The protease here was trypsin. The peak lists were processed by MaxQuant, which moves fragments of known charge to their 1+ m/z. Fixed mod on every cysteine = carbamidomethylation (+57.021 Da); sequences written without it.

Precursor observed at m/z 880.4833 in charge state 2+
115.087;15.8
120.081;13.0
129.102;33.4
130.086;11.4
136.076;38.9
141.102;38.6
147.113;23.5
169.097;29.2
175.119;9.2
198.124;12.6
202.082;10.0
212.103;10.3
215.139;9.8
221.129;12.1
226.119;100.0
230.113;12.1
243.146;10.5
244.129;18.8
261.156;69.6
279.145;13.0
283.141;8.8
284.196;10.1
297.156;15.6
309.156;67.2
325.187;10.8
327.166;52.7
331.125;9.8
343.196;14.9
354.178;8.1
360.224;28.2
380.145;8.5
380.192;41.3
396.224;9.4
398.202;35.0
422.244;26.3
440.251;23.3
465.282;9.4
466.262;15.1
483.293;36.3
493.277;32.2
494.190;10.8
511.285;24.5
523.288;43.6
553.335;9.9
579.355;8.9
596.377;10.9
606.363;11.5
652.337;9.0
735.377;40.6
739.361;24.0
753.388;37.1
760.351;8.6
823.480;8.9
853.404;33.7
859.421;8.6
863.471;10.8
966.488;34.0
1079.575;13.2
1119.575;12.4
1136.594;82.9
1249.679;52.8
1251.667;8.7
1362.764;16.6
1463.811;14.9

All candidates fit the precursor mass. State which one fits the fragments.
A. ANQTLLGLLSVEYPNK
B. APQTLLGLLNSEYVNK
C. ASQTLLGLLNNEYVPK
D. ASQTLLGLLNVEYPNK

APQTLLGLLNSEYVNK, option B. b and y ion matches: 2 for A, 17 for B, 1 for C and 2 for D.

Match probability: 99%
Fragment assignments: 147.11 y1; 261.16 y2; 360.22 y3; 523.29 y4; 652.34 y5; 739.36 y6; 853.40 y7; 966.49 y8; 1079.58 y9; 1136.59 y10; 1249.68 y11; 1362.76 y12; 1463.81 y13; 169.10 b2; 297.16 b3; 398.20 b4; 511.29 b5; 129.10 y1-18; 130.09 y1-17; 243.15 y2-18; 244.13 y2-17; 343.20 y3-17; 1119.58 y10-17; 279.15 b3-18; 380.19 b4-18; 493.28 b5-18; 606.36 b6-18; 141.10 a2; 483.29 a5; 198.12 PQ-28 internal; 202.08 NS internal; 212.10 QT-18 internal; 215.14 TL internal; 226.12 PQ internal; 230.11 QT internal; 284.20 LLG internal; 309.16 PQT-18 internal; 327.17 PQT internal; 331.13 NSE internal; 380.15 SEY internal; 440.25 PQTL internal; 494.19 NSEY internal; 553.34 PQTLL internal; 136.08 Y immonium